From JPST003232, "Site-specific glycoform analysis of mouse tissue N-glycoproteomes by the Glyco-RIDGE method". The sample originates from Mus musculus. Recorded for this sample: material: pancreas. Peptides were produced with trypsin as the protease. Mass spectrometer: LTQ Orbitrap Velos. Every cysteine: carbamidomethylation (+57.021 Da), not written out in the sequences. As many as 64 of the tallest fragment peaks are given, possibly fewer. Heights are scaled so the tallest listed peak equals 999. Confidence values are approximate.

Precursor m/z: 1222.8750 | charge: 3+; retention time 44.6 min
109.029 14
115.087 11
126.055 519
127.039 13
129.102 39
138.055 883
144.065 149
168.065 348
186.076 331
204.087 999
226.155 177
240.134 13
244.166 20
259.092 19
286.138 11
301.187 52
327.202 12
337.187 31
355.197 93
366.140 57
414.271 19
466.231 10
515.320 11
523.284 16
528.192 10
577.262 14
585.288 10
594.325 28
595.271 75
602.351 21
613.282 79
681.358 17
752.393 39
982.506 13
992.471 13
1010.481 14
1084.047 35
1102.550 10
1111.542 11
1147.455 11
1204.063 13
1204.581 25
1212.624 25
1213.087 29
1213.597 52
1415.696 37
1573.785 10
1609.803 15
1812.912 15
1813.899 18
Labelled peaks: 244.166: y2, 301.187: y3, 414.271: y4, 515.320: y5, 602.351: y6, 1212.624: y12, 1609.803: y17, 982.506: y20^2, 259.092: b2, 613.282: b5, 1010.481: b10, 129.102: y1-H2O, 226.155: y2-H2O, 466.231: b4-H2O, 595.271: b5-H2O, 992.471: b10-H2O, 585.288: a5, 138.055: ox HexNAc fragment, 144.065: ox HexNAc fragment, 168.065: ox HexNAc-2H2O, 186.076: ox HexNAc-H2O, 204.087: ox HexNAc, 366.140: ox HexHexNAc, 528.192: ox Hex2HexNAc, 1111.542: Y0^2, 1213.087: Y1^2, 240.134: internal PAA, 337.187: internal EPK-H2O, 355.197: internal EPK, 523.284: internal PKEPA, 594.325: internal PKEPAA, 1213.597: Y1^2 13C
Rank 1: EEPKEPAASAPEAQANSTLGPK, glycosylated (about 1445 Da of glycan, composition uncertain), probability 0.90
Precursor neutral mass: 3665.603 Da